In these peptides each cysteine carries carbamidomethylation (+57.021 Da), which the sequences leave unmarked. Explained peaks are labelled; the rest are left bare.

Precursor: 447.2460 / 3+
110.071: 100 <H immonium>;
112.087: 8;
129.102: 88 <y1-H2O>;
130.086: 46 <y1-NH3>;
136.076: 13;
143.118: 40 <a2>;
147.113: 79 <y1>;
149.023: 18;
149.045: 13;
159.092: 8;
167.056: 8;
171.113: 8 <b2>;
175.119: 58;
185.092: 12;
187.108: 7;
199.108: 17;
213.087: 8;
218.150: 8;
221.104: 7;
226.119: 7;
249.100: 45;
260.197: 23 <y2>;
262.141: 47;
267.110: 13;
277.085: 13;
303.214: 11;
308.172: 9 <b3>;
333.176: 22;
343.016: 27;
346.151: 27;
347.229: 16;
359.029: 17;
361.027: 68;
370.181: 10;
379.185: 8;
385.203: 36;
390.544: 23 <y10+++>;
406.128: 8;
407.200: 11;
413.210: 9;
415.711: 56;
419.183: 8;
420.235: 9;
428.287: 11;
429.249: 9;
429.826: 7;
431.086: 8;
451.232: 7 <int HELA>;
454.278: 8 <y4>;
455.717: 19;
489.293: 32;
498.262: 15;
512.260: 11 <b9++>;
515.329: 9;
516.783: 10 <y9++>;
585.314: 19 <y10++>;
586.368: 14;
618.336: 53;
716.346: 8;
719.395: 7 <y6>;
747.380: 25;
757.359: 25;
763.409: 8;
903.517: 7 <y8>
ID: AVHELAHQHGIK
How sure: almost certain
Modified residues: none | Chemical formula: C59H94N20O16 | Theoretical neutral mass: 1338.7157 Da | Error: +0.4 ppm | Explained intensity: 35% | Bonds covered: 8 of 11 | Observed mass: 1338.716 Da | Order not fixed by the main ion series: A1-V2, L5-A6, H7-Q8

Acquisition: The digest was prepared with trypsin. The peptide ions were fragmented by HCD; the mass spectrometer was Orbitrap Exploris 480.